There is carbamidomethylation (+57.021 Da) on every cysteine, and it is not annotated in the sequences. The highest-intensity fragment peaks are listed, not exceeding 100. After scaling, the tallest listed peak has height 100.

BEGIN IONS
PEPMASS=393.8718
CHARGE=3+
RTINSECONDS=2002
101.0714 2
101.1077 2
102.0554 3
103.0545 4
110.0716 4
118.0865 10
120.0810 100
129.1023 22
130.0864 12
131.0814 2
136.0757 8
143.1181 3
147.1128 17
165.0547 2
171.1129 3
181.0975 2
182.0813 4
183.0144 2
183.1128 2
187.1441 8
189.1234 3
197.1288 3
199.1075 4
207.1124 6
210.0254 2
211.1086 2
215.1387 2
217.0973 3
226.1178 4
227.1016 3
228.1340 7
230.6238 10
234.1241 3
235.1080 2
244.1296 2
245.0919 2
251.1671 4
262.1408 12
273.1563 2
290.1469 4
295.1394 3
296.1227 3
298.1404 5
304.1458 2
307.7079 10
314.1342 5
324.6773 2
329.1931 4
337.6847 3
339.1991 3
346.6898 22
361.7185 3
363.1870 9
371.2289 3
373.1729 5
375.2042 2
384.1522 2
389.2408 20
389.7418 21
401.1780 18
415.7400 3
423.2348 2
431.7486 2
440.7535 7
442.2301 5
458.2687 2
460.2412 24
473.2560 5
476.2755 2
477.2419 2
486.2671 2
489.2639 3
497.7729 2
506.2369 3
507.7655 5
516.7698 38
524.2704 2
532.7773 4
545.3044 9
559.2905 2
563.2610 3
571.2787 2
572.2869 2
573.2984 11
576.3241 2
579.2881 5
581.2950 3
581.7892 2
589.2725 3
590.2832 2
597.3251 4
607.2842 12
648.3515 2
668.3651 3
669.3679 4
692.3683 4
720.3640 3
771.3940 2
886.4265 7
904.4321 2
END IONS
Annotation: 147.11 = y1; 262.14 = y2; 363.19 = y3; 460.24 = y4; 230.62 = y4²⁺; 415.74 = y7²⁺; 473.26 = y8²⁺; 516.77 = y9²⁺; 235.11 = b2; 506.24 = b4; 607.28 = b5; 304.15 = b5²⁺; 720.36 = b6; 129.10 = y1-H2O; 130.09 = y1-NH3; 244.13 = y2-H2O; 442.23 = y4-H2O; 507.77 = y9-H2O²⁺; 217.10 = b2-H2O; 589.27 = b5-H2O; 295.14 = b5-H2O²⁺; 207.11 = a2; 579.29 = a5; 692.37 = a6; 171.11 = internal-PT-CO; 181.10 = internal-PT-H2O; 187.14 = internal-TI-CO; 197.13 = internal-TI-H2O; 199.11 = internal-PT; 215.14 = internal-TI; 296.12 = internal-PTD-H2O; 314.13 = internal-PTD; 486.27 = internal-DRTI; 101.11 = immonium K; 120.08 = immonium F
Putative IDs:
  FSDRTIPTDK (prob. 99%)
Chemical formula: C51H82N14O18
Bond coverage: 9 of 9
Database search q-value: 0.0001
Precursor neutral mass: 1178.594 Da
Order taken from the database: none

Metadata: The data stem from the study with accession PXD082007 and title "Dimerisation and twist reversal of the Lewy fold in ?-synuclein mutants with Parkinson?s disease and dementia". Species of origin: Homo sapiens. Sample conditions: material: brain; extract: sarkosyl-insoluble fraction; method: label-free LC-MS/MS, Q Exactive Plus. Proteins were digested with trypsin. Fragmentation used: HCD.